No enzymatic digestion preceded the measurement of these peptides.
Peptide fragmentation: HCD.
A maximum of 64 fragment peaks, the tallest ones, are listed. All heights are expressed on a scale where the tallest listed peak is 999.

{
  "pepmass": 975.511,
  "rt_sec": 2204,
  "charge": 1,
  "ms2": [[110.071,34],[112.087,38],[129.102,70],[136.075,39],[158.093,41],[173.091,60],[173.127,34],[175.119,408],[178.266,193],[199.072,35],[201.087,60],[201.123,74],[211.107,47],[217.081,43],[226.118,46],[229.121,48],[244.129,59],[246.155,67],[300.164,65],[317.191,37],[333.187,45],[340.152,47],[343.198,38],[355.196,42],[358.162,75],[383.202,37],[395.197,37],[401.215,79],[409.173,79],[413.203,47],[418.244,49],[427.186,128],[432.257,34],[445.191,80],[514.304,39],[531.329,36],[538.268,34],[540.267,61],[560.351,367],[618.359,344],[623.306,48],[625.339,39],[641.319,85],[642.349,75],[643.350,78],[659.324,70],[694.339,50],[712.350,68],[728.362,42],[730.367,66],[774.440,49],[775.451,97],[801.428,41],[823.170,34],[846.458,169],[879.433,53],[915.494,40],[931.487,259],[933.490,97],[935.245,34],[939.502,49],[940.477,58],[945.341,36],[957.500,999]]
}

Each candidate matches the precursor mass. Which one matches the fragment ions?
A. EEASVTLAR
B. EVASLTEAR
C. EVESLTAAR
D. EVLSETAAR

Option C.

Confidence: very high, 99%
Ion assignments: [(112.087, "Imm-R-NH3"), (173.091, "TA internal"), (175.119, "y1"), (199.072, "ES-H2O internal"), (201.123, "a2"), (217.081, "ES internal"), (226.118, "TAA-H2O internal"), (229.121, "b2"), (244.129, "TAA internal"), (246.155, "y2"), (317.191, "y3"), (358.162, "b3"), (401.215, "y4-NH3"), (418.244, "y4"), (427.186, "b4-H2O"), (445.191, "b4"), (514.304, "y5-NH3"), (531.329, "y5"), (540.267, "b5-H2O"), (618.359, "y6"), (641.319, "b6-H2O"), (659.324, "b6"), (712.350, "b7-H2O"), (730.367, "b7"), (846.458, "y8"), (957.500, "p-H2O")]